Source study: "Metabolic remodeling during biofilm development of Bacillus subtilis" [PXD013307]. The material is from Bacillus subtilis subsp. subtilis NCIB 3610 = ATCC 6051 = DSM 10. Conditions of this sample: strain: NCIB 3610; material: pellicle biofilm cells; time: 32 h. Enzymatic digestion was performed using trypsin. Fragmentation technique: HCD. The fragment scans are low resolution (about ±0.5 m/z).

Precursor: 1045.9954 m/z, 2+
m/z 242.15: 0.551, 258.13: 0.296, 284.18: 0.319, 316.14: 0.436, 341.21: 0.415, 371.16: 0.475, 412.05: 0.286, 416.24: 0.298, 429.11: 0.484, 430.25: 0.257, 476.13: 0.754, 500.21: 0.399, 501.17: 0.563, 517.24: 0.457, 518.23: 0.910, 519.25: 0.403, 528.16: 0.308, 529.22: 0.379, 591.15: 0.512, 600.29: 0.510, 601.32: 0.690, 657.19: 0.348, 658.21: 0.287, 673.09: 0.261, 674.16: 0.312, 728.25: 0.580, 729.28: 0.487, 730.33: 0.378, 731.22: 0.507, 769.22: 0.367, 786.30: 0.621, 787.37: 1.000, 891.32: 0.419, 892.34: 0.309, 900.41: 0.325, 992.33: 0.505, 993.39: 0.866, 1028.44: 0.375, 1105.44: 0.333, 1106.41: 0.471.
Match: VAIQTESEQITYHDWDR, probability 0.99
Modified residues: none | Calculated mass: 2089.9705 Da | Bond coverage: 8 of 16 | Residues whose order the peaks leave open: V1-I3, T5-Q9, W15-R17
Fragment assignments:
476.13  y3
728.25  y5
591.15  y4
992.33  y7
891.32  y6
1105.44  y8
284.18  b3
892.34  y6 M+1
412.05  b4